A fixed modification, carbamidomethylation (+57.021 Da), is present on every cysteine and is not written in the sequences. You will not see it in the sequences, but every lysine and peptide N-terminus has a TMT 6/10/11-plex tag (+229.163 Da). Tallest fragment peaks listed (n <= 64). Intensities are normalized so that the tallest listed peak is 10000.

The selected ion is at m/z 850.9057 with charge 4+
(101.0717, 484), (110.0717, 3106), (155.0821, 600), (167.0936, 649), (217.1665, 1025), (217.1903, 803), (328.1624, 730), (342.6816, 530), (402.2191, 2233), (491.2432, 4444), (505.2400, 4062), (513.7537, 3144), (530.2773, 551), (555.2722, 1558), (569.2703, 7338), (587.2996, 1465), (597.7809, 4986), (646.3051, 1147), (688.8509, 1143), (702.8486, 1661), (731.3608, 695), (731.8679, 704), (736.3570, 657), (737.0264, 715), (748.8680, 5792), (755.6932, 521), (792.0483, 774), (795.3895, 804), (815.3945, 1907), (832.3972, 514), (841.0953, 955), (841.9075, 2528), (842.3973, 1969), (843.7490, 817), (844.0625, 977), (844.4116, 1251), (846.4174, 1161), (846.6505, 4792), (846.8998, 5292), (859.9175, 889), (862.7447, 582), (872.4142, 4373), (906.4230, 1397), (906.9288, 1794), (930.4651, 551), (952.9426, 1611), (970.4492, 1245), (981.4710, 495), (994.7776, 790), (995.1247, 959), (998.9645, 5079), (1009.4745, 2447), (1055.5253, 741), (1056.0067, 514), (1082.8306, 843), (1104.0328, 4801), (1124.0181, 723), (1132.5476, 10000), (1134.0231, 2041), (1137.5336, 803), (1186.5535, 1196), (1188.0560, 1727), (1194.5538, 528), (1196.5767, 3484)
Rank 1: GDQGPMGHQGPIGQEGEPGRP(ox)GSP(ox)GLP(ox)GMP(ox)GR, 0.10; alternatively GDQGPMGHQGPIGQEGEPGRPGSP(ox)GLP(ox)GM(ox)P(ox)GR, 0.10; alternatively GDQGPMGHQGPIGQEGEPGRP(ox)GSPGLP(ox)GM(ox)P(ox)GR, 0.10
Too few site-determining ions to place the modification firmly.
Explained peaks, assuming the first: y23++ 1132.5476, b9++ 569.2703, y15++ 748.8680, parent-NH3++++ M+1 846.8998, y20++ 998.9645, b10++ 597.7809, y22++ 1104.0328, parent-NH3++++ 846.6505, b7+ 872.4142, b8++ 505.2400, y24++ 1196.5767, immonium H 110.0717, y17++ 841.9075, b8+ 1009.4745, b2+ 402.2191, b6+ 815.3945, y18++ M+1 906.9288, y24-NH3++ 1188.0560, b12++ 702.8486, b17++ 952.9426, b4+ 587.2996, y18++ 906.4230, y19++ 970.4492, y12+ 1186.5535, y6+ 646.3051, b15++ 859.9175, b14++ 795.3895, b9+ 1137.5336, y3-NH3+ 328.1624, b13++ M+1 731.8679, b13++ 731.3608, y22+++ 736.3570, internal GP 155.0821, y26+++ 862.7447, b3+ 530.2773, b10+ 1194.5538, immonium Q 101.0717

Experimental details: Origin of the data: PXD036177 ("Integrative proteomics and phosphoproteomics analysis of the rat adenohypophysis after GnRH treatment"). Source species: Rattus norvegicus. Sample conditions: material: adenohypophysis; multiplexed conditions: negative control and GnRH (gonadorelin) treated. Proteolytic enzyme: trypsin. Instrument and fragmentation method: Q Exactive HF, HCD.